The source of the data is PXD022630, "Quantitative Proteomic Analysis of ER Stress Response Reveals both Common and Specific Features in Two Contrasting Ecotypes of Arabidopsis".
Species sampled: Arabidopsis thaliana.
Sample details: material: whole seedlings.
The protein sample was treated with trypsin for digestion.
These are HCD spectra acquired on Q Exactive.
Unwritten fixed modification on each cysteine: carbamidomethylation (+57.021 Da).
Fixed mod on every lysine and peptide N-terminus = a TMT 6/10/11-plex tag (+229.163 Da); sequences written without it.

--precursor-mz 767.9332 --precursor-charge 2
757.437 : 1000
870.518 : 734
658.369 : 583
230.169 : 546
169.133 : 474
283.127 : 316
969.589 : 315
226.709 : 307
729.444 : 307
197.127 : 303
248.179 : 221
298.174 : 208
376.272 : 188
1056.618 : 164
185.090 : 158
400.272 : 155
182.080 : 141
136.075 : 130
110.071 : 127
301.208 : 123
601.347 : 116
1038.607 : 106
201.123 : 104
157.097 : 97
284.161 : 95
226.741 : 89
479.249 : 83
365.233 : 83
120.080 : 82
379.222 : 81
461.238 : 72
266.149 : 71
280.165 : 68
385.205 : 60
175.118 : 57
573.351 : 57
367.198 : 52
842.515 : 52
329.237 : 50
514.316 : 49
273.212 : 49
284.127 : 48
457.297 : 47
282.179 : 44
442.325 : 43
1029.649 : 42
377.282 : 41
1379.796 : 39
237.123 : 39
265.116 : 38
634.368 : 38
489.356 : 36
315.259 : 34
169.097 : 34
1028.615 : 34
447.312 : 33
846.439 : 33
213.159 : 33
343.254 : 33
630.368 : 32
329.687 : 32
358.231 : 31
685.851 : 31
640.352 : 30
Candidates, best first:
  AVGGSGVLVSPVTY, firm
Molecular formula: C67[13C]4H116N15[15N]O21
Precursor mass error: -5.7 ppm
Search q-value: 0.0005
Measured neutral mass: 1533.852 Da
Order not shown by the fragments: P11-V12
Annotated peaks:
immonium Y 136.075
internal-VG 157.097
internal-PV-CO 169.133
y1 182.080
internal-SP 185.090
internal-PV 197.127
internal-VT 201.123
internal-VL 213.159
intact tag 230.169
y2-H2O 265.116
internal-VSP-H2O 266.149
a1 273.212
internal-PVT-H2O 280.165
y2 283.127
y2 iso1 284.127
internal-VSP 284.161
internal-PVT 298.174
b1 301.208
internal-SPVT 385.205
b2 400.272
b3 457.297
y4-H2O 461.238
y4 479.249
b4 514.316
a5 573.351
b5 601.347
a6 630.368
b6-H2O 640.352
b6 658.369
a7 729.444
b7 757.437
a8 842.515
b8 870.518
b9 969.589
a10 1028.615
b10-H2O 1038.607
b10 1056.618